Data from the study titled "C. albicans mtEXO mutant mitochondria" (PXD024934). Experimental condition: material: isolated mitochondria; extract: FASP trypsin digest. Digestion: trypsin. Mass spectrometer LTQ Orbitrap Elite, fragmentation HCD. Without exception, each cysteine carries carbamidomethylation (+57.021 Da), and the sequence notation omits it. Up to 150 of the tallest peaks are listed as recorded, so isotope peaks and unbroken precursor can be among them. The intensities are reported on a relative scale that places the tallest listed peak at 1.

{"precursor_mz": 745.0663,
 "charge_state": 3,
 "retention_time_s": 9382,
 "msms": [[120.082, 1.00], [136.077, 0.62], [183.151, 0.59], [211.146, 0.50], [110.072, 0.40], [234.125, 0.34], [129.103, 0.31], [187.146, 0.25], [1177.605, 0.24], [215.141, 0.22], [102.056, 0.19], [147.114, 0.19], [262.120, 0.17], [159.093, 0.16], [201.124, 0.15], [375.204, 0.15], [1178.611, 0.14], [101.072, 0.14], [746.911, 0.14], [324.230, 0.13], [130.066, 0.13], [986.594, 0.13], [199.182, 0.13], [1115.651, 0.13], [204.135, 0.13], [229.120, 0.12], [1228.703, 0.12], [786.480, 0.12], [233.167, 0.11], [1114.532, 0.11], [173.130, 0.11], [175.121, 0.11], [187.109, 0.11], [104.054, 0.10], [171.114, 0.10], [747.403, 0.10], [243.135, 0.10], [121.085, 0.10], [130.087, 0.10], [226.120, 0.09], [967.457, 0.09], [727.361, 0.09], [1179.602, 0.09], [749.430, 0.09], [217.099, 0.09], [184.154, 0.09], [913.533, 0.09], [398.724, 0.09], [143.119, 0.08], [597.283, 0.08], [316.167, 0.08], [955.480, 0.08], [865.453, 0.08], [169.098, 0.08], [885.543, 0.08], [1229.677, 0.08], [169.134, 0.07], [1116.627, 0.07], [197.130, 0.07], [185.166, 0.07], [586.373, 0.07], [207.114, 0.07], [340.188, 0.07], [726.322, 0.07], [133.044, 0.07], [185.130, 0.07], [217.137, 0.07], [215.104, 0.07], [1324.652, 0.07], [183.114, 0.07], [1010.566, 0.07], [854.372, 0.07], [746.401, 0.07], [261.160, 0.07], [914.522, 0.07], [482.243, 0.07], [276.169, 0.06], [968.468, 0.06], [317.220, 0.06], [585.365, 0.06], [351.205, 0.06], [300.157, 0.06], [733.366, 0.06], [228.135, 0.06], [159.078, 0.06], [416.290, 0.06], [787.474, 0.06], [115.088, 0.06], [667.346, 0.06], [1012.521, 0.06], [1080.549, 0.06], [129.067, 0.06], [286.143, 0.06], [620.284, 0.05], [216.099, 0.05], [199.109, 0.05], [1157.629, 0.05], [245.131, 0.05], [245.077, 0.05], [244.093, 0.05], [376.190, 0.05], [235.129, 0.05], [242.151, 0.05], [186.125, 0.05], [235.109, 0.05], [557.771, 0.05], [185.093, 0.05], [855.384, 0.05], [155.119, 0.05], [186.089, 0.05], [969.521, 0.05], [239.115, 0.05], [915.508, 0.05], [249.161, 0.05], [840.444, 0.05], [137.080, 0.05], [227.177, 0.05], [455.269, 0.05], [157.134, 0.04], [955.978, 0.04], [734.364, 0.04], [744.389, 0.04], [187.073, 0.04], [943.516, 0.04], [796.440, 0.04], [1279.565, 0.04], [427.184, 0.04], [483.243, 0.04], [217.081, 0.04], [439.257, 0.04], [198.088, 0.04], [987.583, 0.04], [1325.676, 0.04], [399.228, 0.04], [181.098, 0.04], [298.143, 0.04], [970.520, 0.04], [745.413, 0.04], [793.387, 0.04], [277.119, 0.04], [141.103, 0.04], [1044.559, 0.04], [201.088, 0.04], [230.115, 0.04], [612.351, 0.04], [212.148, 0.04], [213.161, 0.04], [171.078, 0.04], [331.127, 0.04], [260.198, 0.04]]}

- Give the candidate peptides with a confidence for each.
    IPILAYTHFPILQEDMFGK, probability 99%

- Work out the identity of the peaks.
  {"147.11": "y(1) +K", "204.14": "y(2) +G", "351.21": "y(3) +F", "482.24": "y(4) +M", "597.28": "y(5) +D", "726.32": "y(6) +E", "854.37": "y(7) +Q", "967.46": "y(8) +L", "1080.55": "y(9) +I", "1177.61": "y(10) +P", "1324.65": "y(11) +F", "955.48": "y(16)(2+)", "211.15": "b(2) +IP", "324.23": "b(3) +I", "455.27": "b(8)(2+)", "129.10": "y(1)-18", "130.09": "y(1)-17", "186.13": "y(2)-18", "187.11": "y(2)-17", "183.15": "a(2)", "101.07": "Imm-Q", "102.06": "Imm-E", "104.05": "Imm-M", "110.07": "Imm-H", "120.08": "Imm-F", "136.08": "Imm-Y", "121.09": "Imm-F+i", "137.08": "Imm-Y+i", "184.15": "a(2)+i", "212.15": "b(2)+i", "483.24": "y(4)+i", "955.98": "y(16)(2+)+i", "968.47": "y(8)+i", "1178.61": "y(10)+i"}

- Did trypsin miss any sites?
  Zero.

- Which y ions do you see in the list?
  y1, y2, y3, y4, y5, y6, y7, y8, y9, y10, y11 and y16.

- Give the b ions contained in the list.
  b2, b3 and b8.

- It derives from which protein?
  GDP-Man:Man(3)GlcNAc(2)-PP-Dol alpha-1,2-mannosyltransferase (ALG11, Q59S72), residues 240 to 258.